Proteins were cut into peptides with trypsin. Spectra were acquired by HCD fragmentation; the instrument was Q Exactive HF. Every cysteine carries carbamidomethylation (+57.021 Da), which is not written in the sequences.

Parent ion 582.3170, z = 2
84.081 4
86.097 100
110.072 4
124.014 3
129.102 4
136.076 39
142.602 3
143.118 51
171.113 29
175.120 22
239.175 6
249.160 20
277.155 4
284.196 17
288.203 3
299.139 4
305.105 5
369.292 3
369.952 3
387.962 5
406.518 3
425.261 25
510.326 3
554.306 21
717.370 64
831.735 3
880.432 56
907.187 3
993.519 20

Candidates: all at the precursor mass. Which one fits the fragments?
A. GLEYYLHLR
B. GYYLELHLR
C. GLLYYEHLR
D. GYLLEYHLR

C, i.e. GLLYYEHLR.

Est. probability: 99%
Ions assigned: y1 = 175.120, y2 = 288.203, y3 = 425.261, y4 = 554.306, y5 = 717.370, y6 = 880.432, y7 = 993.519, b2 = 171.113, b3 = 284.196, a2 = 143.118, internal LY-28 = 249.160, internal LY = 277.155, immonium L/I = 86.097, immonium H = 110.072, immonium Y = 136.076